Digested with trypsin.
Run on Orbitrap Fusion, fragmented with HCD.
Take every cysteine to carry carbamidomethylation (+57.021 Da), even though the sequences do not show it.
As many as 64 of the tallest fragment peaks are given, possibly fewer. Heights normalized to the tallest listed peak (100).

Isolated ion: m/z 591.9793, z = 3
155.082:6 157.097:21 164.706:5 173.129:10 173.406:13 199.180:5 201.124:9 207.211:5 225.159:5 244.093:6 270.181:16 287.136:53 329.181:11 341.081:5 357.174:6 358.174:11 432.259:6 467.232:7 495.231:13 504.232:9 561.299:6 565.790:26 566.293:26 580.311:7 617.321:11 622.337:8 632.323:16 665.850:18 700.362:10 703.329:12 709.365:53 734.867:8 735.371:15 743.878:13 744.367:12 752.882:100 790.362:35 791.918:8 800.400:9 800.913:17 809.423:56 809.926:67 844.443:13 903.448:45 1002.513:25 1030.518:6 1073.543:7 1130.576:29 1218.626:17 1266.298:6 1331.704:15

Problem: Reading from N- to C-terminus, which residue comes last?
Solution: Asparagine, N.

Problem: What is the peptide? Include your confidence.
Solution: GVLSSSLGAVLSAHHAPGN [99%]

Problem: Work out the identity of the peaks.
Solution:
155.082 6 int PG
157.097 21 b2
164.706 5 unassigned
173.129 10 int LS-CO
173.406 13 unassigned
199.180 5 unassigned
201.124 9 int LS
207.211 5 unassigned
225.159 5 unassigned
244.093 6 unassigned
270.181 16 b3
287.136 53 y3
329.181 11 int SLGA
341.081 5 unassigned
357.174 6 unassigned
358.174 11 y4
432.259 6 unassigned
467.232 7 unassigned
495.231 13 y5
504.232 9 unassigned
561.299 6 unassigned
565.790 26 y12 2+
566.293 26 y12 2+ isotope
580.311 7 unassigned
617.321 11 unassigned
622.337 8 y13 2+
632.323 16 unassigned
665.850 18 y14 2+
700.362 10 y15-H2O 2+
703.329 12 y7
709.365 53 y15 2+
734.867 8 unassigned
735.371 15 unassigned
743.878 13 y16-H2O 2+
744.367 12 y16-NH3 2+
752.882 100 y16 2+
790.362 35 y8
791.918 8 unassigned
800.400 9 unassigned
800.913 17 y17-NH3 2+
809.423 56 y17 2+
809.926 67 y17 2+ isotope
844.443 13 unassigned
903.448 45 y9
1002.513 25 y10
1030.518 6 unassigned
1073.543 7 y11
1130.576 29 y12
1218.626 17 unassigned
1266.298 6 unassigned
1331.704 15 unassigned

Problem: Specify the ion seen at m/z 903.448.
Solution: m/z 903.448 is due to y9, that is, the last 9 residues (LSAHHAPGN), charge 1+.